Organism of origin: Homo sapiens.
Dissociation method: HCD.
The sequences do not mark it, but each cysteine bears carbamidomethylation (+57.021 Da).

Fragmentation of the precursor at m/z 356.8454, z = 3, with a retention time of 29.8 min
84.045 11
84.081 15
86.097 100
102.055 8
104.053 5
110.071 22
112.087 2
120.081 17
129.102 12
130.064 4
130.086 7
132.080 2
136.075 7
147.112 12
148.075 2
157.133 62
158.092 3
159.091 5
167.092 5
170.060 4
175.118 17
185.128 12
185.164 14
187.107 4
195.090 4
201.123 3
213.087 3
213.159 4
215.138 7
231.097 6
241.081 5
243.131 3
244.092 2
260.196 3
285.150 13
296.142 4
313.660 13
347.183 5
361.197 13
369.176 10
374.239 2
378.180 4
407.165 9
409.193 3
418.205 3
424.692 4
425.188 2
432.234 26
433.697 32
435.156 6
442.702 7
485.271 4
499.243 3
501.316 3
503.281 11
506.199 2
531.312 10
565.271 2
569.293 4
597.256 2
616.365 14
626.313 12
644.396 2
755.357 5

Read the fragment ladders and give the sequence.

The precursor m/z of 356.8454 at charge 3+ translates to a neutral mass of 1067.514 Da.

Here is the y series, read from the C-terminus and starting from water plus a proton (19.018):
y1 175.118: +156.100 = R
y2 361.197: +186.079 = W
y3 432.234: +71.037 = A
y4 569.293: +137.059 = H
y5 626.313: +57.020 = G
y6 755.357: +129.044 = E
MH+ minus the last y ion: 313.16 = a gap (residues unknown)

From these steps alone: <gap 313.16>EGHAWR.

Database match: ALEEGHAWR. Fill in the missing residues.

- ALE: calculated 313.164, observed 313.16
The peptide's calculated mass is 1067.515 Da.

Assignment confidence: very strong
Interpreted peaks: 84.05: imm. E-H2O, 86.10: imm. L/I, 102.06: imm. E, 110.07: imm. H, 112.09: imm. R-NH3, 157.13: a2, 158.09: y1-NH3, 159.09: imm. W, 175.12: y1, 185.13: b2, 215.14: int(LE-CO), 243.13: int(LE), 285.15: y4²⁺, 313.66: y5²⁺, 361.20: y2, 369.18: y6-H2O²⁺, 378.18: y6²⁺, 432.23: y3, 433.70: y7-H2O²⁺, 442.70: y7²⁺, 499.24: y8²⁺, 569.29: y4, 626.31: y5, 755.36: y6